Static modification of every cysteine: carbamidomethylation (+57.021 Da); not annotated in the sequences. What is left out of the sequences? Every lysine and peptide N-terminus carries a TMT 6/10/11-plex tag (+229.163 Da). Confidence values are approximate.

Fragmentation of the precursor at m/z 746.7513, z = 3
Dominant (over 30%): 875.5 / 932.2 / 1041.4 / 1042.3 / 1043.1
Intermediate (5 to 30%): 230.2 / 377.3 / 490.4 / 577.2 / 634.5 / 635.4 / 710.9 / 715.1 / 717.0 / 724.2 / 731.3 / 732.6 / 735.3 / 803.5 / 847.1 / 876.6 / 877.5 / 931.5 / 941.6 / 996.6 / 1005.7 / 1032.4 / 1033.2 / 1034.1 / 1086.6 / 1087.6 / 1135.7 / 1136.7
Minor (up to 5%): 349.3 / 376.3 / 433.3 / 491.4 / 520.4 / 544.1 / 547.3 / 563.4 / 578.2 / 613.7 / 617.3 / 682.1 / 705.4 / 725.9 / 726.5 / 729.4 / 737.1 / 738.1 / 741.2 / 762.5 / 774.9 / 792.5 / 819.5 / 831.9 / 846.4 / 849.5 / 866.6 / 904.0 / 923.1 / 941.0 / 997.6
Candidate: FLGSGTGFRPIGGGAGGSGK [confident, 99%]
Formula: C94[13C]8H162N26[15N]2O28; Precursor error: -0.1 ppm; Share of listed intensity explained: 32%; Bonds covered: 14 of 19; Source protein: Exostosin-like 3 (EXTL3, O43909); Protein positions: 629-648; Taxon: Homo sapiens; Order taken from the database: S4-T6, P10-I11, A15-G17
Identified fragments: 376.3 = y1 +K, 433.3 = y2 +G, 520.4 = y3 +S, 705.4 = y6 +AGG, 762.5 = y7 +G, 819.5 = y8 +G, 876.6 = y9 +G, 1086.6 = y11 +PI, 544.1 = y11(2+), 931.5 = y19(2+), 377.3 = b1 +F, 490.4 = b2 +L, 547.3 = b3 +G, 792.5 = b6 +SGT, 849.5 = b7 +G, 996.6 = b8 +F, 577.2 = b9(2+) +R, 682.1 = b11(2+) +PI, 932.2 = b19(2+), 715.1 = y14-H2O(2+), 1135.7 = b9-NH3, 349.3 = a1, 634.5 = y5 or b4, 491.4 = b2 13C, 877.5 = y9 13C, 997.6 = b8 13C

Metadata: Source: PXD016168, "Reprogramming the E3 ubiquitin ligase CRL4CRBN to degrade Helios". Species of origin: Homo sapiens. The protease here was trypsin. Fragmentation by CID; spectra measured on Orbitrap Fusion Lumos. Expect fragment mass errors of up to 0.5 m/z.